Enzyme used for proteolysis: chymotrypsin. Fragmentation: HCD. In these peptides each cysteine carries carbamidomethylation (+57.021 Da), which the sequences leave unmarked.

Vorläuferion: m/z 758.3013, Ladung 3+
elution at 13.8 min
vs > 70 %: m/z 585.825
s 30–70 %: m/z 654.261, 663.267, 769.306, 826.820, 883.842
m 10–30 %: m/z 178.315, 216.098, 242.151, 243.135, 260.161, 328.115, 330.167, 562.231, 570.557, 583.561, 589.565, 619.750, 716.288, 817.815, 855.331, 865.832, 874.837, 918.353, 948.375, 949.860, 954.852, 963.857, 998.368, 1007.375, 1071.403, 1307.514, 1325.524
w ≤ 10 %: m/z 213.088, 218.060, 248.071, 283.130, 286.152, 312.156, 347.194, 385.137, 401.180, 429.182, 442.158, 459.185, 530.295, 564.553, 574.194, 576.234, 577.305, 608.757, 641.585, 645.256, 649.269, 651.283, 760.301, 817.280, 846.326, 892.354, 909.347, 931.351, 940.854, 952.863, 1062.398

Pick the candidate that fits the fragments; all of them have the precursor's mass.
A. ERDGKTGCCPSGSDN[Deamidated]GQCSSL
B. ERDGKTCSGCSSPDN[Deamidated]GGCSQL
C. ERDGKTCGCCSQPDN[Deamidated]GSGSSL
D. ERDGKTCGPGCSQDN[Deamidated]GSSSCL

Option B, ERDGKTCSGCSSPDN[Deamidated]GGCSQL. Matched b and y ions: 4 for A, 16 for B, 4 for C and 3 for D.

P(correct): 98%
Ion assignments: int(PD) = 213.088; int(SQ) = 216.098; int(GC) = 218.060; y2-H2O = 242.151; y2-NH3 = 243.135; int(CS) = 248.071; y2 = 260.161; b2 = 286.152; int(PDN[Deamidated]) = 328.115; y3-NH3 = 330.167; y3 = 347.194; int(PDN[Deamidated]G) = 385.137; b3 = 401.180; int(PDN[Deamidated]GG) = 442.158; b10^2 = 576.234; b11^2 = 619.750; b12-H2O^2 = 654.261; b12^2 = 663.267; b14-H2O^2 = 760.301; b14^2 = 769.306; b15-H2O^2 = 817.815; b15^2 = 826.820; b16-H2O^2 = 846.326; b16^2 = 855.331; b17-H2O^2 = 874.837; b17^2 = 883.842; y9-NH3 = 931.351; y9 = 948.375; b18-H2O^2 = 954.852; b18^2 = 963.857; b19-H2O^2 = 998.368; b19^2 = 1007.375; b20-H2O^2 = 1062.398; b20^2 = 1071.403; b12-H2O = 1307.514; b12 = 1325.524